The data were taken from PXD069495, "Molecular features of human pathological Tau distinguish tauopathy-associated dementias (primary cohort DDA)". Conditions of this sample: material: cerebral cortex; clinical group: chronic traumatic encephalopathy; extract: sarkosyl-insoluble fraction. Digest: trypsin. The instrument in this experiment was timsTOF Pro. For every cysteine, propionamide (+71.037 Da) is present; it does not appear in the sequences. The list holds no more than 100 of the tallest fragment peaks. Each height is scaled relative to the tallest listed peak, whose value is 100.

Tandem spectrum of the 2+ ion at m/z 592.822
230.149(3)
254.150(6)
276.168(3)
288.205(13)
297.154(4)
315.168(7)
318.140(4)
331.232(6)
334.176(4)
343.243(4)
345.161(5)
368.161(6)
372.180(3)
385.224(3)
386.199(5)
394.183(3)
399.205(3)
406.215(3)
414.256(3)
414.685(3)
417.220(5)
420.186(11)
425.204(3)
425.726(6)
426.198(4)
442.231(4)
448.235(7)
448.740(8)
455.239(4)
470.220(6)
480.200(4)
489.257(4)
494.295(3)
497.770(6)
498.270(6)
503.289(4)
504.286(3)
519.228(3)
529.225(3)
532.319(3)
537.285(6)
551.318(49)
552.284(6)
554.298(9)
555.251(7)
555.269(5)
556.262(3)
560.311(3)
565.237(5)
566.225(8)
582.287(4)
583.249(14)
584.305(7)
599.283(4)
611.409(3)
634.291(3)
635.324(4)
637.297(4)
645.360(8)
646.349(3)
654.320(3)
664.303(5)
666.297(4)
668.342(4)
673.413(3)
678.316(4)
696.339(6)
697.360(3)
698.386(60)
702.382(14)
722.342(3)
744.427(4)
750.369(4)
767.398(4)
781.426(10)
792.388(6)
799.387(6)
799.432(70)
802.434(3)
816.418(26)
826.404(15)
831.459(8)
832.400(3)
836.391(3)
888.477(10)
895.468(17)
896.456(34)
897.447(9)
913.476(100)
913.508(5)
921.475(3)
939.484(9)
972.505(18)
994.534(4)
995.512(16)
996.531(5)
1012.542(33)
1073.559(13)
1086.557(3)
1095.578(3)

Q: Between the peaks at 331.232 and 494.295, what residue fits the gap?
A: The peaks are 163.063 apart, matching tyrosine (Y) with residue mass 163.063.

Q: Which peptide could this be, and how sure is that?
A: ATVNTFGYIAK - confident, 99%

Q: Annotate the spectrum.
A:
331.232 → y(3)
494.295 → y(4)
551.318 → y(5)
698.386 → y(6)
799.432 → y(7)
913.476 → y(8)
1012.542 → y(9)
386.199 → b(4)
781.426 → y(7)-H2O
895.468 → y(8)-H2O
896.456 → y(8)-NH3
448.235 → y(8)-H2O++
994.534 → y(9)-H2O
995.512 → y(9)-NH3
497.770 → y(9)-H2O++
1095.578 → y(10)-H2O
254.150 → b(3)-H2O
470.220 → b(5)-NH3
836.391 → b(8)-H2O
584.305 → precursor-NH3++
334.176 → internal GYI
368.161 → internal FGY
420.186 → internal NTFG
448.740 → y(8)-H2O++ isotope
498.270 → y(9)-H2O++ isotope

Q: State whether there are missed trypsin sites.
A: Missed cleavages: none.

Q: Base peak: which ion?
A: The ion observed at m/z 913.476 is y(8). It represents the last 8 residues (NTFGYIAK), charge 1+.

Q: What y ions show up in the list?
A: y3, y4, y5, y6, y7, y8 and y9.

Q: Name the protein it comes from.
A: Splicing factor 3B subunit 1 (SF3B1, O75533), residues 1076 to 1086.